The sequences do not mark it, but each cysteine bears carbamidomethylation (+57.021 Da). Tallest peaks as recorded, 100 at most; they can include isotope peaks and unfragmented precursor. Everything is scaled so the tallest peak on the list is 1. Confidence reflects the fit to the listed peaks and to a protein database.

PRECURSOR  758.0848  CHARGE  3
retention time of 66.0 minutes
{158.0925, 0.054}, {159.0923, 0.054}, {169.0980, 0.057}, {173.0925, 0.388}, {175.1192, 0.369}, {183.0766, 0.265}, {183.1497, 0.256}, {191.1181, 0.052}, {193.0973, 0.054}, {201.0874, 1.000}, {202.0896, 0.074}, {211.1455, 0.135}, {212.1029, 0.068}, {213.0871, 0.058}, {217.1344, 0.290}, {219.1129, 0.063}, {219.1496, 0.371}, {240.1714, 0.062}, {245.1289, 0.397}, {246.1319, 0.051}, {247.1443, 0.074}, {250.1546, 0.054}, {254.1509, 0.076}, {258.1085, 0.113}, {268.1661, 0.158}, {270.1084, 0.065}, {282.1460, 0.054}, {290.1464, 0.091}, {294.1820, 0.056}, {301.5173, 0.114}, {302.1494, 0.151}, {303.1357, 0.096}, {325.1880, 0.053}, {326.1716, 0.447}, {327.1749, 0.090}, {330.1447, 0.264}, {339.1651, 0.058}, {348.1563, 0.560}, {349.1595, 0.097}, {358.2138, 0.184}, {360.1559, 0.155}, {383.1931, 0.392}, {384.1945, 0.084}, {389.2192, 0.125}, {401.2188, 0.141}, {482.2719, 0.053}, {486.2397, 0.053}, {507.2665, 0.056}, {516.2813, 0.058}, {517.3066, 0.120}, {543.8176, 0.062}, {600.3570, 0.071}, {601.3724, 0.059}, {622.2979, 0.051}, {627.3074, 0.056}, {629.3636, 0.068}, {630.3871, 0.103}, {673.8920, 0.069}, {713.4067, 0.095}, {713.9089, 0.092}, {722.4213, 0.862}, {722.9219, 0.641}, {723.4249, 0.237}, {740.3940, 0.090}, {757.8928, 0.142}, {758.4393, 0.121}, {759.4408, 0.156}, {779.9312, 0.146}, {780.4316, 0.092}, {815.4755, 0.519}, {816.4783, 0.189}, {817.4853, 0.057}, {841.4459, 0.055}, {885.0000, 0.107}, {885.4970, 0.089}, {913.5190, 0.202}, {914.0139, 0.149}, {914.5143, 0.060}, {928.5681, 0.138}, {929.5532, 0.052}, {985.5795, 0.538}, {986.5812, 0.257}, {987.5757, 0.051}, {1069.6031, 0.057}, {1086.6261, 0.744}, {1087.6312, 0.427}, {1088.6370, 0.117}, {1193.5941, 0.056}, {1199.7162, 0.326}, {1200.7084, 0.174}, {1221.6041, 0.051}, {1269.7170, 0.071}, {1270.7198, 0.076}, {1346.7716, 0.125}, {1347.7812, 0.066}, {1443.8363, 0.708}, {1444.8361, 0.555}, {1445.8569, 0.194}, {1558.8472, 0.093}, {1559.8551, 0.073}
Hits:
  EAFVGPLDPFLTGIGQLKVDR, 99%
Modified residues: none; Chemical formula: C105H166N26O30; Theoretical neutral mass: 2271.2263 Da; Mass error: +2.7 ppm; Backbone bonds with an ion: 17 of 20; Residues whose order the peaks leave open: E1-A2, P6-L7, G15-Q16
Labelled peaks: 158.0925 = y1-NH3, 173.0925 = a2, 175.1192 = y1, 183.0766 = b2-H2O, 183.1497 = internal PL-CO, 191.1181 = internal AF-CO, 201.0874 = b2, 202.0896 = b2 isotope, 211.1455 = internal PL, 213.0871 = internal DP, 217.1344 = internal PF-CO, 219.1129 = internal AF, 219.1496 = internal FV-CO, 245.1289 = internal PF, 246.1319 = internal PF isotope, 247.1443 = internal FV, 250.1546 = y4-H2O 2+, 254.1509 = internal VGP, 268.1661 = internal GPL, 290.1464 = y2, 326.1716 = internal PLD, 327.1749 = internal PLD isotope, 330.1447 = b3-H2O, 348.1563 = b3, 349.1595 = b3 isotope, 358.2138 = internal PFL, 360.1559 = internal DPF, 383.1931 = internal GPLD, 384.1945 = internal GPLD isotope, 389.2192 = y3, 401.2188 = internal FVGP, 486.2397 = b5-H2O, 516.2813 = internal PFLTG, 517.3066 = y4, 543.8176 = y10 2+, 600.3570 = y11 2+, 629.3636 = internal PFLTGI, 630.3871 = y5, 673.8920 = y12 2+, 713.4067 = y13-H2O 2+, 713.9089 = y13-H2O 2+ isotope, 722.4213 = y13 2+, 722.9219 = y13 2+ isotope, 723.4249 = y13 2+ 2nd isotope, 779.9312 = y14 2+, 780.4316 = y14 2+ isotope, 815.4755 = y7, 816.4783 = y7 isotope, 817.4853 = y7 2nd isotope, 885.0000 = y16 2+, 885.4970 = y16 2+ isotope, 913.5190 = y17 2+, 914.0139 = y17 2+ isotope, 914.5143 = y17 2+ 2nd isotope, 928.5681 = y8, 985.5795 = y9, 986.5812 = y9 isotope, 987.5757 = y9 2nd isotope, 1069.6031 = y10-NH3, 1086.6261 = y10, 1087.6312 = y10 isotope, 1088.6370 = y10 2nd isotope, 1199.7162 = y11, 1346.7716 = y12, 1347.7812 = y12 isotope, 1443.8363 = y13, 1444.8361 = y13 isotope, 1558.8472 = y14, 1559.8551 = y14 isotope

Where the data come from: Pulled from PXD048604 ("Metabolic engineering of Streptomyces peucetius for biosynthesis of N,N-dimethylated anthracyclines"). Sample origin: Streptomyces peucetius subsp. caesius. The protein sample was treated with trypsin for digestion. Which instrument and fragmentation? Q Exactive HF and HCD.